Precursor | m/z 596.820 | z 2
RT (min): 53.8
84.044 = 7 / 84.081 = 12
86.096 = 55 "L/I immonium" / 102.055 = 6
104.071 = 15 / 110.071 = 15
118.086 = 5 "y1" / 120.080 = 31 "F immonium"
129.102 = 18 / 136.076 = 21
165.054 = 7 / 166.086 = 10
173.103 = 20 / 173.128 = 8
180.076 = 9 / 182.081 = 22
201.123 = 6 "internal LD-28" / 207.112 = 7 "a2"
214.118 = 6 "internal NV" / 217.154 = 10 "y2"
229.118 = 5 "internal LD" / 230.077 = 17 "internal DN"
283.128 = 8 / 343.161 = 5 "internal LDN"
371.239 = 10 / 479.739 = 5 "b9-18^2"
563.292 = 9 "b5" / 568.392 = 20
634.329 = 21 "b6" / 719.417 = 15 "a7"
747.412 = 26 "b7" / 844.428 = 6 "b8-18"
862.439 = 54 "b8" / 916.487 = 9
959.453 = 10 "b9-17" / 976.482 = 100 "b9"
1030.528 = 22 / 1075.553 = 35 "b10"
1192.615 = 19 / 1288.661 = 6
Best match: FSRATALDNVV, near certain
Modifications: none
Calculated monoisotopic mass: 1191.6248 Da
Cleavages seen: 6 of 10
Protein match: SLAM family member 6 (SLAMF6, Q96DU3)
Protein positions: 322-332
Neutral mass: 1191.625 Da

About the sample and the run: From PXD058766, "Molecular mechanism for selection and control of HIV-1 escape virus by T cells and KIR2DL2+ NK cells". The study covers Homo sapiens and Human immunodeficiency virus 1. Sample conditions: strain: CD4.221-C*12:02; material: B lymphoblastoid cells; treatment: HIV-1 NL4-3 infection; genotype: virus wild type; time: 3 days post infection; extract: HLA class I peptides (W6/32 immunoprecipitation); fraction: odd fraction pool. The spectra come from peptides that were not subjected to protease digestion. Spectra were acquired on Q Exactive HF.